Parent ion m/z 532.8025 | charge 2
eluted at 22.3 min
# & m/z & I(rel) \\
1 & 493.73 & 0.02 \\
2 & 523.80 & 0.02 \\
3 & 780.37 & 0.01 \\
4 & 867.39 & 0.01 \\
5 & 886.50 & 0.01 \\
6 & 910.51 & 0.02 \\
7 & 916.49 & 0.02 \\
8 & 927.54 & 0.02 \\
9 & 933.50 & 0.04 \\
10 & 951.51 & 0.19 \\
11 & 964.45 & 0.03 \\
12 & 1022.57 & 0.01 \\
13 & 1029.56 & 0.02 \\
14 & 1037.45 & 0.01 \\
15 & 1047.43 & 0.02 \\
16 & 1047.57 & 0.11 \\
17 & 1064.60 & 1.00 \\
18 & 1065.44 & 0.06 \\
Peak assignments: 927.54 is y8, 933.50 is b8, 910.51 is y8-NH3, 916.49 is b8-NH3, 523.80 is prec-H2O²⁺, 1064.60 is prec
Candidate: HPRRGSLEL (90%)
Modified residues: none; Formula: C45H77N17O13; Mass error: +1.7 ppm; Intensity explained: 69%; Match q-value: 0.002; Protein match: Proprotein convertase subtilisin/kexin type 7 (PCSK7, Q16549); Residues: 536-544; Species: Homo sapiens; Neutral mass: 1063.590 Da; Order taken from the database: P2-E8

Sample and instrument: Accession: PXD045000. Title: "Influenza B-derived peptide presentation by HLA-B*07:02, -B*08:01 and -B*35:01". organism=Homo sapiens. The sample: strain: C1R.B*07:02; material: B-lymphoblastoid cells; genotype: transfected with HLA-B*07:02; treatment: uninfected; extract: HLA class I peptides immunopurified with W6/32 antibody; fraction: pool 5. Take into account that no protease digestion was applied to these peptides. Instrument: Q Exactive.